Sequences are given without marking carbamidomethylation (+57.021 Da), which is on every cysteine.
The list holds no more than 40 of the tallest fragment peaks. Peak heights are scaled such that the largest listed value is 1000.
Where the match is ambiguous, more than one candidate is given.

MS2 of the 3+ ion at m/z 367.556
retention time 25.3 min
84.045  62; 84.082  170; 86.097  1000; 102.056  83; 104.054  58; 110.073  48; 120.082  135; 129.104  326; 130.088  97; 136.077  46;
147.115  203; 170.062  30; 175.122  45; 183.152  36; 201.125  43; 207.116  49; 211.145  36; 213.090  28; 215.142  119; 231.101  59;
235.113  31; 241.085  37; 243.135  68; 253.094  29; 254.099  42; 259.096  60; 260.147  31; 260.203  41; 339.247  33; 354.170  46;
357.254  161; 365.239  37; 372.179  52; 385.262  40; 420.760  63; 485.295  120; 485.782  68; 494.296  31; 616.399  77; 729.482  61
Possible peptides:
* LEELMKPLK, probable, 95%
Chemical formula: C50H89N11O14S | Theoretical neutral mass: 1099.6311 Da | Intensity explained: 78% | Bond coverage: 6 of 8 | Species: Homo sapiens | Measured neutral mass: 1099.646 Da | Residues whose order the peaks leave open: L1-E2, M5-K6
Peak identities: [(84.05, "imm. E-H2O"), (84.08, "imm. K-NH3"), (86.10, "imm. L/I"), (102.06, "imm. E"), (104.05, "imm. M"), (129.10, "y1-H2O"), (130.09, "y1-NH3"), (147.12, "y1"), (183.15, "int PL-CO"), (211.15, "int PL"), (215.14, "a2"), (231.10, "int EE-CO"), (241.09, "int EE-H2O"), (243.14, "b2"), (259.10, "int EE"), (260.15, "int MK"), (260.20, "y2"), (354.17, "b3-H2O"), (357.25, "y3"), (365.24, "y6(2+)"), (372.18, "b3"), (420.76, "y7-H2O(2+)"), (616.40, "y5"), (729.48, "y6")]

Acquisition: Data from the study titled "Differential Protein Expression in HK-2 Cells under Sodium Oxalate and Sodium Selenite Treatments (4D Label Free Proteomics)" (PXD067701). The sample was obtained from Homo sapiens. Experimental condition: strain: HK-2; material: cells. Proteolysis: trypsin. Instrument used: Q Exactive. Fragmentation used: HCD.